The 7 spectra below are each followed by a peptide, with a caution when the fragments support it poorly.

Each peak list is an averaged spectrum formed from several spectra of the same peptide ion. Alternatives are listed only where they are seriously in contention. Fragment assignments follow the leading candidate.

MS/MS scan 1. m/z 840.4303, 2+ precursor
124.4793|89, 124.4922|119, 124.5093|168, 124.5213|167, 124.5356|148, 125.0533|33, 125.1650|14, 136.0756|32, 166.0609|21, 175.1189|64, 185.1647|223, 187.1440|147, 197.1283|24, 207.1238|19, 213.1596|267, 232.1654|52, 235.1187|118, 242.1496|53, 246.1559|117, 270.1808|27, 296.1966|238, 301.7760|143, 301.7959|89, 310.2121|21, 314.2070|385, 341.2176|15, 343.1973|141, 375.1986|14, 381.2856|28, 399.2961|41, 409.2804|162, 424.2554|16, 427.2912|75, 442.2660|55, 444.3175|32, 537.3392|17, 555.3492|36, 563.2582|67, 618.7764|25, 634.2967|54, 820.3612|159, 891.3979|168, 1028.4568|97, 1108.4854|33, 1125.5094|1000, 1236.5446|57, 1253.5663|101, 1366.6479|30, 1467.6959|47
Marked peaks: 175.1189 is y1 +R, 246.1559 is y2 +A, 375.1986 is y3 +E, 634.2967 is y5 +MQ, 820.3612 is y7 +GE, 891.3979 is y8 +A, 1028.4568 is y9 +H, 1125.5094 is y10 +P, 563.2582 is y10^2+, 1253.5663 is y11 +Q, 1366.6479 is y12 +L, 1467.6959 is y13 +T, 213.1596 is b2 +VI, 314.2070 is b3 +T, 427.2912 is b4 +L, 555.3492 is b5 +Q, 1108.4854 is y10-17, 1236.5446 is y11-17, 618.7764 is y11-17^2+, 296.1966 is b3-18, 409.2804 is b4-18, 537.3392 is b5-18, 185.1647 is a2, 399.2961 is a4, 207.1238 is internal PH-28, 235.1187 is internal PH, 242.1496 is internal LQ, 343.1973 is internal TLQ
Likeliest peptide: VITLQPHAGEMQEAR [0.99]

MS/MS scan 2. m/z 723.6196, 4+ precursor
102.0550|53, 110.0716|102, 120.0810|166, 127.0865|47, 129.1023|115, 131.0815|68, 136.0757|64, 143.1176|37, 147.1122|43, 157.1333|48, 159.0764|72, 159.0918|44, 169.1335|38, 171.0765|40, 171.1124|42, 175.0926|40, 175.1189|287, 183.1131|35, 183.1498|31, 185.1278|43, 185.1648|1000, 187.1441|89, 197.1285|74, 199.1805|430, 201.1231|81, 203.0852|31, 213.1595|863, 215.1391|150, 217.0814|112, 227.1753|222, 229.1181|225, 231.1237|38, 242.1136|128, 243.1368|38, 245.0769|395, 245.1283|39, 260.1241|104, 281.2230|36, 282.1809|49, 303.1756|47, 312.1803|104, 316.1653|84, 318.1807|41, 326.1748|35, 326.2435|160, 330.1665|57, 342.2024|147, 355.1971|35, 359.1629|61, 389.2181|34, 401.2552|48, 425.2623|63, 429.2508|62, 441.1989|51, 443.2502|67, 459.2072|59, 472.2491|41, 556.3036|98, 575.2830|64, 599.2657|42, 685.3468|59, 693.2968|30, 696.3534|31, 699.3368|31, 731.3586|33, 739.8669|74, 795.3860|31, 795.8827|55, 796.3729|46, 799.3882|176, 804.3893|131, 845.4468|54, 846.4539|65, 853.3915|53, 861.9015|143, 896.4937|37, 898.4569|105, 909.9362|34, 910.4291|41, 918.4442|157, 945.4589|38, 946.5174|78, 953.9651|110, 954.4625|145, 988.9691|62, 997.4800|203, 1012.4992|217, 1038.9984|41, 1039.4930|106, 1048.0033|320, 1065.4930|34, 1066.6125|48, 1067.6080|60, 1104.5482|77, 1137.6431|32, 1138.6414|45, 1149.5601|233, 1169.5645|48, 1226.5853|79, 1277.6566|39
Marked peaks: 175.1189 is y1 +R, 312.1803 is y2 +H, 425.2623 is y3 +I, 556.3036 is y4 +M, 685.3468 is y5 +E, 229.1181 is y5^3+, 799.3882 is y6 +N, 898.4569 is y7 +V, 1012.4992 is y8 +N, 1149.5601 is y9 +H, 575.2830 is y9^2+, 1277.6566 is y10 +K, 954.4625 is y16^2+, 699.3368 is y18^3+ +TS, 1169.5645 is y20^2+ +EI, 213.1595 is b2 +VL, 326.2435 is b3 +L, 731.3586 is y12-18^2+, 795.8827 is y13-18^2+, 796.3729 is y13-17^2+, 853.3915 is y14-18^2+, 909.9362 is y15-18^2+, 910.4291 is y15-17^2+, 945.4589 is y16-18^2+, 1039.4930 is y18-18^2+, 185.1648 is a2, 131.0815 is internal SA-28, 157.1333 is internal AL-28, 159.0764 is internal SA, 185.1278 is internal AL, 187.1441 is internal IT-28, 197.1285 is internal IT-18, 199.1805 is internal LL-28, 215.1391 is internal IT, 217.0814 is internal ES, 227.1753 is internal LL, 242.1136 is internal TSA-18, 243.1368 is internal EI, 245.0769 is internal DE, 245.1283 is internal MI, 260.1241 is internal TSA, 342.2024 is internal LLD, 459.2072 is internal DEIT, 102.0550 is E immonium, 110.0716 is H immonium
Likeliest peptide: VLLLDEITSALDESN(+0.98)KHNVNEMIHR [0.99]

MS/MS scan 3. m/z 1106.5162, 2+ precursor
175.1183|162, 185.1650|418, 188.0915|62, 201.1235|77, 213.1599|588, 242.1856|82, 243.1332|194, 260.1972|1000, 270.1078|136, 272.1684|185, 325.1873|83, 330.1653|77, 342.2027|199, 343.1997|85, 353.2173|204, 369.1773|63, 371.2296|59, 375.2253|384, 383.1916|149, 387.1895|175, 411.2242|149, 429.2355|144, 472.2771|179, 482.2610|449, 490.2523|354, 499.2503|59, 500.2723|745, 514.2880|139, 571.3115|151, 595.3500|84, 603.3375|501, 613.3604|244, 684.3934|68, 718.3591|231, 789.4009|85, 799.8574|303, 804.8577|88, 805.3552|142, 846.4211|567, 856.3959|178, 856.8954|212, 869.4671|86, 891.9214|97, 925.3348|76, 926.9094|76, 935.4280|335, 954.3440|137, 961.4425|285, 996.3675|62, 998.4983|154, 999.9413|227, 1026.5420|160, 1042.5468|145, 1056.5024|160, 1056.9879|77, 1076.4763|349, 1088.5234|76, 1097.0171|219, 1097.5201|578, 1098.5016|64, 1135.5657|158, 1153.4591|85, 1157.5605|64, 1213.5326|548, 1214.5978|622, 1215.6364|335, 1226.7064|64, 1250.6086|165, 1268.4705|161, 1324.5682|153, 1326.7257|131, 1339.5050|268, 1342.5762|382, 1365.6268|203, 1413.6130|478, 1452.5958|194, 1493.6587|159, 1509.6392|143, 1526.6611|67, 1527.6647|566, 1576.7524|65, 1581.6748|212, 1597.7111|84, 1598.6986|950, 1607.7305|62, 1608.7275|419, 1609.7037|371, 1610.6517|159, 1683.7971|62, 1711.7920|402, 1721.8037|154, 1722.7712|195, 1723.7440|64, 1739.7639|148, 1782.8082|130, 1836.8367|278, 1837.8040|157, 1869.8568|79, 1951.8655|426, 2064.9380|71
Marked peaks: 260.1972 is y2 +LK, 375.2253 is y3 +D, 490.2523 is y4 +D, 603.3375 is y5 +I, 718.3591 is y6 +D, 789.4009 is y7 +A, 846.4211 is y8 +G, 961.4425 is y9 +D, 1076.4763 is y10 +N(+0.98), 1213.5326 is y11 +H, 1342.5762 is y12 +E, 1413.6130 is y13 +A, 856.8954 is y16^2+ +IAN(+0.98), 1056.9879 is y20^2+, 213.1599 is b2 +VL, 342.2027 is b3 +E, 429.2355 is b4 +S, 500.2723 is b5 +A, 613.3604 is b6 +I, 684.3934 is b7 +A, 1609.7037 is b16, 805.3552 is b16^2+, 1722.7712 is b17 +I, 1837.8040 is b18 +D, 242.1856 is y2-18, 1324.5682 is y12-18, 1581.6748 is y15-18, 926.9094 is y18-18^2+, 411.2242 is b4-18, 482.2610 is b5-18, 595.3500 is b6-18, 185.1650 is a2, 472.2771 is a5, 1097.5201 is precursor-18^2+, 243.1332 is internal LE, 330.1653 is internal LES, 343.1997 is internal SAIA
Likeliest peptide: VLESAIAN(+0.98)AEHN(+0.98)DGADIDDLK [0.99]

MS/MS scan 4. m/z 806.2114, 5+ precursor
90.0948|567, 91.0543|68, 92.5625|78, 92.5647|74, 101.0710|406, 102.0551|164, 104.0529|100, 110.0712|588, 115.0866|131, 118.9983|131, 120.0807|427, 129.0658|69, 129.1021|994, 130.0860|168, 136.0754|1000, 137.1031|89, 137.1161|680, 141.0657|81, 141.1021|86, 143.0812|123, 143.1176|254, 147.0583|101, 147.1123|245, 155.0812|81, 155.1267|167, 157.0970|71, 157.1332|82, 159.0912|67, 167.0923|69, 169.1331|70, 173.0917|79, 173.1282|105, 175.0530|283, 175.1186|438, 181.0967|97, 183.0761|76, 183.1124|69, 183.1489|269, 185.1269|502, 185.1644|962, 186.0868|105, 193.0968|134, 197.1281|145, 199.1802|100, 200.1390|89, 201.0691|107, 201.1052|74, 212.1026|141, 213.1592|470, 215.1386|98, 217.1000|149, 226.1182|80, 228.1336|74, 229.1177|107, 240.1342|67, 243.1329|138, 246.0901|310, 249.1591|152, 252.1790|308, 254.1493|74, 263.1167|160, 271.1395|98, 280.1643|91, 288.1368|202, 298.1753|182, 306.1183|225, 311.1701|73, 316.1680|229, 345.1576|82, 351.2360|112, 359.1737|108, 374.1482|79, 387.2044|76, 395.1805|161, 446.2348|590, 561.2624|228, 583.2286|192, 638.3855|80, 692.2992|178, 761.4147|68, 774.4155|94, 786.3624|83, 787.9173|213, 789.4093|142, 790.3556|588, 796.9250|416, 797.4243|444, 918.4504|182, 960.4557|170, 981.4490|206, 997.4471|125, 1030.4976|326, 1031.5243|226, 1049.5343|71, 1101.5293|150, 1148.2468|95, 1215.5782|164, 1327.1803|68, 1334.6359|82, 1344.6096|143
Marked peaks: 175.1186 is y1 +R, 446.2348 is y4 +AAE, 561.2624 is y5 +D, 692.2992 is y6 +M, 395.1805 is y7^2+ +P, 1030.4976 is y10 +AGI, 1101.5293 is y11 +A, 1215.5782 is y12 +N, 1344.6096 is y13 +E, 213.1592 is b2 +VL, 316.1680 is b3 +C, 387.2044 is b4 +A, 185.1644 is a2, 246.0901 is internal CAA, 271.1395 is internal AAQ, 280.1643 is internal PLS-18, 288.1368 is internal LCA, 298.1753 is internal PLS, 359.1737 is internal LCAA, 374.1482 is internal CAAQ, 638.3855 is internal PLSIQV, 101.0710 is Q immonium, 102.0551 is E immonium, 104.0529 is M immonium, 110.0712 is H immonium, 120.0807 is F immonium
Likeliest peptide: VLCAAQPLSIQVHPNKHNSEIGFAKENAAGIPMDAAER [0.90]

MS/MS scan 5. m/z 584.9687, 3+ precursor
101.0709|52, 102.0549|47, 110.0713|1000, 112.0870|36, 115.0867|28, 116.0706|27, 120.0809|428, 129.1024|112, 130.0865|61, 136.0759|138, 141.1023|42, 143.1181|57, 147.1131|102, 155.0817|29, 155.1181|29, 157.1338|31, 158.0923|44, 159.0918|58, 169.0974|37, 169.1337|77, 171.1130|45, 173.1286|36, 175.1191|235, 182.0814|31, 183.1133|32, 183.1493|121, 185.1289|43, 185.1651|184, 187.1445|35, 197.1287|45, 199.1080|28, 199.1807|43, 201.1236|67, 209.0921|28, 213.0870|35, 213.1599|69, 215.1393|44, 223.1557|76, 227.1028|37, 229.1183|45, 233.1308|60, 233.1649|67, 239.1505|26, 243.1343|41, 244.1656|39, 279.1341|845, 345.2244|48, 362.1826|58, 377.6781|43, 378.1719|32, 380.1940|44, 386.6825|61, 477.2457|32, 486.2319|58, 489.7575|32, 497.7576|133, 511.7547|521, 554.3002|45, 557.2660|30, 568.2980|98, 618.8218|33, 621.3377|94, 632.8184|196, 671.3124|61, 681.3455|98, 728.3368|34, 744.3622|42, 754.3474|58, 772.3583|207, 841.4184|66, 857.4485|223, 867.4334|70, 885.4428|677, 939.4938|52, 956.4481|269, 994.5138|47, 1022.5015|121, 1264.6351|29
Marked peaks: 182.0814 is y1 +Y, 279.1341 is y2 +P, 486.2319 is b4, 557.2660 is b5 +A, 671.3124 is b6 +N, 772.3583 is b7 +T, 386.6825 is b7^2+, 885.4428 is b8 +L, 1022.5015 is b9 +H, 511.7547 is b9^2+, 568.2980 is b10^2+ +I, 1264.6351 is b11 +E, 632.8184 is b11^2+, 681.3455 is b12^2+ +P, 239.1505 is b2-17, 120.0809 is b2-17^2+, 754.3474 is b7-18, 377.6781 is b7-18^2+, 378.1719 is b7-17^2+, 867.4334 is b8-18, 744.3622 is a7, 857.4485 is a8, 994.5138 is a9, 187.1445 is internal TL-28, 197.1287 is internal TL-18, 199.1080 is internal EP-28, 209.0921 is internal EP-18, 215.1393 is internal TL, 227.1028 is internal EP, 243.1343 is internal IE, 362.1826 is internal HIE-18, 380.1940 is internal HIE, 477.2457 is internal HIEP, 102.0549 is E immonium, 110.0713 is H immonium, 112.0870 is R-17 immonium, 136.0759 is Y immonium
Likeliest peptide: VRDDANTLHIEPLPY [0.99]

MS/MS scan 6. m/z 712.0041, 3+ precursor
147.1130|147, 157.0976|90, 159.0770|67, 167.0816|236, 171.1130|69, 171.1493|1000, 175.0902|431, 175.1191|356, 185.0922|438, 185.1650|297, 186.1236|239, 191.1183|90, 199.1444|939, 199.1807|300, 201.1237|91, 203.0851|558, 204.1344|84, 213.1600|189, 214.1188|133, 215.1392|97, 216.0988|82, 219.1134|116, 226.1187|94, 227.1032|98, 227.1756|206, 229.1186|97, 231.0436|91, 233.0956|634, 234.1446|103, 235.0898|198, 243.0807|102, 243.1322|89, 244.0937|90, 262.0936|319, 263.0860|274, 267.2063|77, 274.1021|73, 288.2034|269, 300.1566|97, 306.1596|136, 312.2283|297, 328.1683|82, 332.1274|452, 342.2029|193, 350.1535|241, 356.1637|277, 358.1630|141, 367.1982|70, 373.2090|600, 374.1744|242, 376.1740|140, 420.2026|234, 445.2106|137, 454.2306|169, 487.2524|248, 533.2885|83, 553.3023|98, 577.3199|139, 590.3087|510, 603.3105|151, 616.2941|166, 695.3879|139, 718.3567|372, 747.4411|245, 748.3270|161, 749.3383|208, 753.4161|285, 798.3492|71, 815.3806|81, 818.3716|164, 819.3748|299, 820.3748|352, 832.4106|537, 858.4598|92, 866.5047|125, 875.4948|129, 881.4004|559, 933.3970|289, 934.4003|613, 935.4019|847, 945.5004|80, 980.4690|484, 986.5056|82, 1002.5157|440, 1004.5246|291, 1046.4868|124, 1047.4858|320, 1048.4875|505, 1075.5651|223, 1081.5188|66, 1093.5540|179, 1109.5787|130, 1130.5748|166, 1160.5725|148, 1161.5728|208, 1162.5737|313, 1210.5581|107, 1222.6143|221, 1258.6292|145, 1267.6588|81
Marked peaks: 147.1130 is y1 +K, 373.2090 is y3 +PE, 487.2524 is y4 +N, 616.2941 is y5 +E, 374.1744 is y6^2+ +M, 818.3716 is y7 +A, 933.3970 is y8 +D, 1046.4868 is y9 +L, 214.1188 is b2 +VN, 881.4004 is b15^2+, 815.3806 is b14-18^2+, 186.1236 is a2
Likeliest peptide: VNVMN(+0.98)REMLLDAMENPEK [0.70] / VN(+0.98)VMNREMLLDAMENPEK [0.15]
Same sequence; the site is what is uncertain.

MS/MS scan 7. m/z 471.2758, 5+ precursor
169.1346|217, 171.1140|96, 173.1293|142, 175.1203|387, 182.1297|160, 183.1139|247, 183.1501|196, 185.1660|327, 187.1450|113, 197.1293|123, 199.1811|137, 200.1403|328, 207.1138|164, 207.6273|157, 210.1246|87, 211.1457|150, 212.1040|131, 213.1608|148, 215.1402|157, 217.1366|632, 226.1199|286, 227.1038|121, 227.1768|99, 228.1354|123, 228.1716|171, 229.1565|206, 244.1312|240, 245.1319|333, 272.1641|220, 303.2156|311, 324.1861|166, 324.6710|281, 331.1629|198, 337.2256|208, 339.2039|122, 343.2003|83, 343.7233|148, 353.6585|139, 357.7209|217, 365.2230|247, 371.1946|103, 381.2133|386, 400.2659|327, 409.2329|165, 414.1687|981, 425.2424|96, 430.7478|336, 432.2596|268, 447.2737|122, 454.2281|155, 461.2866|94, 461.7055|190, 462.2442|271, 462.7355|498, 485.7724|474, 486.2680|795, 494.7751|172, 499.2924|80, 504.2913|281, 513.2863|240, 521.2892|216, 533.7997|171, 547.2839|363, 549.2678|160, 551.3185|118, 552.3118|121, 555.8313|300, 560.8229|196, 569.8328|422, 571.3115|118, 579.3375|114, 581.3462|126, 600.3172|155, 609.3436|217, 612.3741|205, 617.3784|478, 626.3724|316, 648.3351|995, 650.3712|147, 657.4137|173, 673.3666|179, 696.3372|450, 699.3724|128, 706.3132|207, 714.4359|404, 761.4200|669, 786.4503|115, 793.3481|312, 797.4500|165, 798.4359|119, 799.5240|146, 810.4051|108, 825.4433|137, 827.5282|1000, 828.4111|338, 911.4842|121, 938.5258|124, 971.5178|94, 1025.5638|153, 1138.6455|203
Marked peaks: 175.1203 is y1 +R, 303.2156 is y2 +K, 432.2596 is y3 +E, 547.2839 is y4 +D, 648.3351 is y5 +T, 324.6710 is y5^2+, 761.4200 is y6 +L, 381.2133 is y6^2+, 430.7478 is y7^2+ +V, 494.7751 is y8^2+ +Q, 551.3185 is y9^2+ +L, 228.1716 is b2 +VK, 343.2003 is b3 +D, 825.4433 is b7, 938.5258 is b8 +L, 1025.5638 is b9 +S, 513.2863 is b9^2+, 1138.6455 is b10 +L, 569.8328 is b10^2+, 626.3724 is b11^2+ +L, 207.6273 is y3-18^2+, 971.5178 is y8-17, 485.7724 is y8-18^2+, 486.2680 is y8-17^2+, 211.1457 is b2-17, 454.2281 is b4-18, 560.8229 is b10-18^2+, 797.4500 is a7, 339.2039 is internal PQL
Likeliest peptide: VKDEKPQLSLLLQVLTDEKR [0.99]

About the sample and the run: Organism of origin: Escherichia coli. Fragment ions were generated by HCD.